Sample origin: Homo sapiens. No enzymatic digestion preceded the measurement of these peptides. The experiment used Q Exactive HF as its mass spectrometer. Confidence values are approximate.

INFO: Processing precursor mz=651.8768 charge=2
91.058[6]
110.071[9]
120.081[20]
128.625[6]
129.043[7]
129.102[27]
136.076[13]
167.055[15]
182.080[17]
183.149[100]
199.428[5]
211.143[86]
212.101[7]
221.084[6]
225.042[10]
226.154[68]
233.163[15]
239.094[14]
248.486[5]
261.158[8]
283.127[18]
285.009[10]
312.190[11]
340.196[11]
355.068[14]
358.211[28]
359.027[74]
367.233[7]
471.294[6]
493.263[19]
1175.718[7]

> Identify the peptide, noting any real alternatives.
PLFINPKPITY - 99%

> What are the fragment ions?
imm(F) = 120.081 | imm(Y) = 136.076 | y1+ = 182.080 | a2+ = 183.149 | b2+ = 211.143 | int(NP) = 212.101 | int(PK) = 226.154 | int(LF-CO) = 233.163 | int(LF) = 261.158 | y2+ = 283.127 | int(PIT) = 312.190 | b3-H2O+ = 340.196 | b3+ = 358.211 | b4+ = 471.294 | y4+ = 493.263